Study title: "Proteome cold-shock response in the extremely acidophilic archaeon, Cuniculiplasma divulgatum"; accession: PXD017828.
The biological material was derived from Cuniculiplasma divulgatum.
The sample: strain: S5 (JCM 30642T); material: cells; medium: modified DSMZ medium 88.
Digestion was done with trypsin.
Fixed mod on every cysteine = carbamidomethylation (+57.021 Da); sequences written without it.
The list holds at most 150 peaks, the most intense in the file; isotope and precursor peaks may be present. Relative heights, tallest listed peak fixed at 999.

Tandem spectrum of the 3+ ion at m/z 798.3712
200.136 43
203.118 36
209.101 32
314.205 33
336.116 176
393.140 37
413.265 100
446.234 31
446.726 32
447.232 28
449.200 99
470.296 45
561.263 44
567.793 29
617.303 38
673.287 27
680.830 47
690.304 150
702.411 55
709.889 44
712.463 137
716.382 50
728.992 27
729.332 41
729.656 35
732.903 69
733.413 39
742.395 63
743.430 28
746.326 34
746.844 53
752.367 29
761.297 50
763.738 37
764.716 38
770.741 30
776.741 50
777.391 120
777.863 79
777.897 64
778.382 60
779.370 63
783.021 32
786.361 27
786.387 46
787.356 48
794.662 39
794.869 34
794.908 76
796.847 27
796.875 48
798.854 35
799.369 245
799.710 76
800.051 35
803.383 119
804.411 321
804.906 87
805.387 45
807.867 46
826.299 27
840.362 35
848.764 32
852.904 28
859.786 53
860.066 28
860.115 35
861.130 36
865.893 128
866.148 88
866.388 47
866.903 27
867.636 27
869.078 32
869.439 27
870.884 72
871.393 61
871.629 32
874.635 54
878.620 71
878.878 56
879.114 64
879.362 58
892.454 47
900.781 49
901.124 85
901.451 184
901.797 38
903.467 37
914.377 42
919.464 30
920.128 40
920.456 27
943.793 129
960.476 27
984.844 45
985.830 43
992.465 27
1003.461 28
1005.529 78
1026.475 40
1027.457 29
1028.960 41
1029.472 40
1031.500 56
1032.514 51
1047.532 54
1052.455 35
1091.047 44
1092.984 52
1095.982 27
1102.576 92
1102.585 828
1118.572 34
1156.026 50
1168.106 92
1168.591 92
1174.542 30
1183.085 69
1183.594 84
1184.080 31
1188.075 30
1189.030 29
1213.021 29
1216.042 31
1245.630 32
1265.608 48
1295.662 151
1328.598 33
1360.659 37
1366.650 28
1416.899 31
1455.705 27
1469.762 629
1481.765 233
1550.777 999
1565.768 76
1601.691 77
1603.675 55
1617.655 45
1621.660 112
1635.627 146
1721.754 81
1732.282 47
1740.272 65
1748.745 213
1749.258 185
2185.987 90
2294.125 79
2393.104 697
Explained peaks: 446.234 y(5) | 561.263 y(6) +D | 690.304 y(7) +E | 803.383 y(8) +I | 1031.500 y(10) +EV | 1265.608 y(12) +SF | 1366.650 y(13) +T | 914.377 b(7) | 1027.457 b(8) +I | 673.287 y(7)-NH3 | 786.361 y(8)-NH3 | 203.118 a(2) | 2393.104 parent
ID: VMQDYNYITSFEVIEDGQGGK
Probability: 0.90
Modifications: none; Chemical formula: C105H157N25O37S; Theoretical neutral mass: 2392.0893 Da; Matched intensity: 11%; Bond coverage: 8 of 20; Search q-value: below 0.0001; Protein match: Small ribosomal subunit protein uS8 (rps8, A0A1N5VXR1); Location: 39-59